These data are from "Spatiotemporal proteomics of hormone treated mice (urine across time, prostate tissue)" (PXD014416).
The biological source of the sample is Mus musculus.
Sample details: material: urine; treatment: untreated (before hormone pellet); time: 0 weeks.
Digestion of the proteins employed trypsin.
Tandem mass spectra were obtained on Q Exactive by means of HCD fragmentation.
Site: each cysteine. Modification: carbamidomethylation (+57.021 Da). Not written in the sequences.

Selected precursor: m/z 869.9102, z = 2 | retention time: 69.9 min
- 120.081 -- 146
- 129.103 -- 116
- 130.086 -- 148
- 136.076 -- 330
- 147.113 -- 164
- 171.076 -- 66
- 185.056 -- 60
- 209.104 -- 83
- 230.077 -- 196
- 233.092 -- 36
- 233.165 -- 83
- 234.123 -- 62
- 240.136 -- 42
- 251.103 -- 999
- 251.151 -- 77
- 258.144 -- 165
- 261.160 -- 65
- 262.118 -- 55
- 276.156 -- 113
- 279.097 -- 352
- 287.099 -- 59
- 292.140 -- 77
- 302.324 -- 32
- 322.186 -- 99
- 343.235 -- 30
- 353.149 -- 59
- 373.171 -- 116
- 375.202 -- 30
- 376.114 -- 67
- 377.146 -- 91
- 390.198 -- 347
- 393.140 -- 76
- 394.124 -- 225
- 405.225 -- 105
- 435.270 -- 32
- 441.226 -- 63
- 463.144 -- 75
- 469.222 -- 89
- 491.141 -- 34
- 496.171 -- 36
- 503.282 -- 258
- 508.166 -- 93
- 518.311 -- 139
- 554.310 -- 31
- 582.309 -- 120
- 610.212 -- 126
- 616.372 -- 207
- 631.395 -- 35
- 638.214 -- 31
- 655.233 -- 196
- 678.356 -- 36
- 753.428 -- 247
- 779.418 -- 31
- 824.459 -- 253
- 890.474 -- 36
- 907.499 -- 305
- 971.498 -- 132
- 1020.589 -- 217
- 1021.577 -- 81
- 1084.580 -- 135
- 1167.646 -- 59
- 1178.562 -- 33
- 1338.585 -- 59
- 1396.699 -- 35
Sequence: DYDNFLM(ox)AHLINEK
Assignment confidence: 0.99
Formula: C77H115N19O25S
Theoretical neutral mass: 1737.8032 Da
Mass error: +1.5 ppm
Cleavages seen: 12 of 13
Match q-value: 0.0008
Order taken from the database: D1-Y2
Identified fragments:
- 120.081 -- 146 immonium F
- 129.103 -- 116 y1-18
- 130.086 -- 148 y1-17
- 136.076 -- 330 immonium Y
- 147.113 -- 164 y1
- 171.076 -- 66 n/a
- 185.056 -- 60 n/a
- 209.104 -- 83 AH internal
- 230.077 -- 196 DN internal
- 233.092 -- 36 n/a
- 233.165 -- 83 FL-28 internal
- 234.123 -- 62 NF-28 internal
- 240.136 -- 42 n/a
- 251.103 -- 999 a2
- 251.151 -- 77 HL internal
- 258.144 -- 165 y2-18
- 261.160 -- 65 FL internal
- 262.118 -- 55 NF internal
- 276.156 -- 113 y2
- 279.097 -- 352 b2
- 287.099 -- 59 n/a
- 292.140 -- 77 n/a
- 302.324 -- 32 n/a
- 322.186 -- 99 AHL internal
- 343.235 -- 30 n/a
- 353.149 -- 59 n/a
- 373.171 -- 116 y3-17
- 375.202 -- 30 NFL internal
- 376.114 -- 67 b3-18
- 377.146 -- 91 DNF internal
- 390.198 -- 347 y3
- 393.140 -- 76 YDN internal
- 394.124 -- 225 b3
- 405.225 -- 105 n/a
- 435.270 -- 32 AHLI internal
- 441.226 -- 63 n/a
- 463.144 -- 75 n/a
- 469.222 -- 89 LM(ox)AH internal
- 491.141 -- 34 b4-17
- 496.171 -- 36 n/a
- 503.282 -- 258 y4
- 508.166 -- 93 b4
- 518.311 -- 139 n/a
- 554.310 -- 31 n/a
- 582.309 -- 120 n/a
- 610.212 -- 126 n/a
- 616.372 -- 207 y5
- 631.395 -- 35 n/a
- 638.214 -- 31 b5-17
- 655.233 -- 196 b5
- 678.356 -- 36 n/a
- 753.428 -- 247 y6
- 779.418 -- 31 n/a
- 824.459 -- 253 y7
- 890.474 -- 36 n/a
- 907.499 -- 305 y8-64
- 971.498 -- 132 y8
- 1020.589 -- 217 y9-64
- 1021.577 -- 81 n/a
- 1084.580 -- 135 y9
- 1167.646 -- 59 y10-64
- 1178.562 -- 33 n/a
- 1338.585 -- 59 n/a
- 1396.699 -- 35 n/a